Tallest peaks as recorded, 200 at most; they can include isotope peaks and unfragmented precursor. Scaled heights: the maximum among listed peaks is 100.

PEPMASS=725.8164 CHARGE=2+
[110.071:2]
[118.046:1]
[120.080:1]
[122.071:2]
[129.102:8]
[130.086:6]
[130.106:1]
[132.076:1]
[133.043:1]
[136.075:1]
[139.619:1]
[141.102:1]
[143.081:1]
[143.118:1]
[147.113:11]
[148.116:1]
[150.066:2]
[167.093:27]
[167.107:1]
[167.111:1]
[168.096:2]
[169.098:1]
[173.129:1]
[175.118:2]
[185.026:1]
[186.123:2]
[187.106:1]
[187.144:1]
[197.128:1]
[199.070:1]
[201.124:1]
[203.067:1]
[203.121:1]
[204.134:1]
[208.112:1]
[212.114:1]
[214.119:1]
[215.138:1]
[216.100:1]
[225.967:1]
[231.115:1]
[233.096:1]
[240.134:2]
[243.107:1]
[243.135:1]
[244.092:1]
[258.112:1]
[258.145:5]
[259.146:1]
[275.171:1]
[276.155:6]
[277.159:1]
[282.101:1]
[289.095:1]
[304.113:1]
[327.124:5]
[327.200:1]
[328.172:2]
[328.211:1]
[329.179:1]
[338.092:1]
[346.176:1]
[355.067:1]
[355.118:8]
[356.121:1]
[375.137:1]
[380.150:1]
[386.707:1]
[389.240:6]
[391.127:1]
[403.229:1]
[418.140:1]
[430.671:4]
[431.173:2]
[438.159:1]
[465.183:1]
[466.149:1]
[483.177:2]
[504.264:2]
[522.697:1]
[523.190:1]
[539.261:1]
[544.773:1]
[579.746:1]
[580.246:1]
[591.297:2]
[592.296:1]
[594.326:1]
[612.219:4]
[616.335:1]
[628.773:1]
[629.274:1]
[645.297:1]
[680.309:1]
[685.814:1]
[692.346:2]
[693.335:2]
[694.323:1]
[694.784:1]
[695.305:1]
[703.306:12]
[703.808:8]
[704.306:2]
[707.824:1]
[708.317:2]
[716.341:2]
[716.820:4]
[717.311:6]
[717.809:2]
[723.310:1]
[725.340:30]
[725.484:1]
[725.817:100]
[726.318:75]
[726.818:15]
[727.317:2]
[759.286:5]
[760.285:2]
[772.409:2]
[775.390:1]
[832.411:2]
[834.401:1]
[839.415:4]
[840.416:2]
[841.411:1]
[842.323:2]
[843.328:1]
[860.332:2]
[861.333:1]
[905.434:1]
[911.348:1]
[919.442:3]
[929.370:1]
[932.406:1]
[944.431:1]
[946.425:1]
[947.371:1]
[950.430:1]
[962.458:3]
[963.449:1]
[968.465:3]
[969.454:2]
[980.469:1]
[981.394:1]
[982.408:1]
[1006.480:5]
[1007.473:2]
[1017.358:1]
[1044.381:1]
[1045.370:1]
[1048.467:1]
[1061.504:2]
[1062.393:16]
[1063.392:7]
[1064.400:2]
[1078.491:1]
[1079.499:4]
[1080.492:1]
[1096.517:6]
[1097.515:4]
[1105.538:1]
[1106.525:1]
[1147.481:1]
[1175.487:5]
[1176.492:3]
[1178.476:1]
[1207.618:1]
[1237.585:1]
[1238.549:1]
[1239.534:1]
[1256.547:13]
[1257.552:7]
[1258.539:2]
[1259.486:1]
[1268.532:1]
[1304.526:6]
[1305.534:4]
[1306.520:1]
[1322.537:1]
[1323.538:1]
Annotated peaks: 147.113 (y1+ +K); 276.155 (y2+ +E); 389.240 (y3+ +L); 504.264 (y4+ +D); 591.297 (y5+ +S); 692.346 (y6+ +T); 839.415 (y7+ +F); 968.465 (y8+ +E); 1096.517 (y9+ +Q); 1256.547 (y10+ +C(+57.02)); 628.773 (y10++); 355.118 (b2+ +H(+57.02)C(+57.02)); 483.177 (b3+ +Q); 612.219 (b4+ +E); 759.286 (b5+ +F); 380.150 (b5++); 860.332 (b6+ +T); 430.671 (b6++); 947.371 (b7+ +S); 1062.393 (b8+ +D); 1175.487 (b9+ +L); 1304.526 (b10+ +E); 129.102 (y1-H2O+); 130.086 (y1-NH3+); 258.145 (y2-H2O+); 1079.499 (y9-NH3+); 466.149 (b3-NH3+); 842.323 (b6-H2O+); 465.183 (b7-H2O++); 1044.381 (b8-H2O+); 1045.370 (b8-NH3+); 522.697 (b8-H2O++); 523.190 (b8-NH3++); 167.093 (a1+); 327.124 (a2+); 1147.481 (a9+); 717.311 (prec-NH3++); 725.817 (prec++); 203.067 (SD internal); 215.138 (LE-CO internal); 243.135 (LE internal); 289.095 (C(+57.02)Q internal); 304.113 (TSD internal); 418.140 (C(+57.02)QE internal); 110.071 (H immonium); 120.080 (F immonium); 133.043 (C(cam) immonium); 130.106 (y1-H2O+ iso1); 148.116 (y1+ iso1); 168.096 (a1+ iso1); 259.146 (y2-H2O+ iso1); 277.159 (y2+ iso1); 356.121 (b2+ iso1); 431.173 (b6++ iso1); 592.296 (y5+ iso1); 629.274 (y10++ iso1); 717.809 (prec-NH3++ iso1); 726.318 (prec++ iso1); 726.818 (prec++ iso2); 727.317 (prec++ iso3); 760.285 (b5+ iso1); 840.416 (y7+ iso1); 841.411 (y7+ iso2); 843.328 (b6-H2O+ iso1); 861.333 (b6+ iso1); 1063.392 (b8+ iso1); 1064.400 (b8+ iso2); 1097.515 (y9+ iso1); 1176.492 (b9+ iso1); 1257.552 (y10+ iso1); 1305.534 (b10+ iso1)
Assignment: H(+57.02)C(+57.02)QEFTSDLEK
Assignment confidence: tentative, 60%
Not ruled out: (+57.02)-HC(+57.02)QEFTSDLEK, speculative, 25%
Positional isomers that this scan does not fully resolve.
From protein: Serotransferrin (tfa, A0A2U9BJ92)
Neutral mass: 1449.618 Da

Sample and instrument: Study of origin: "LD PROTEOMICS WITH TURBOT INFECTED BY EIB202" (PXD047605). The biological material was derived from Scophthalmus maximus. The sample: material: liver lipid droplets; time: 48 hours post-injection; treatment: PBS injection (control). Proteolysis: trypsin. For these measurements the instrument was Q Exactive HF and fragmentation was done by HCD.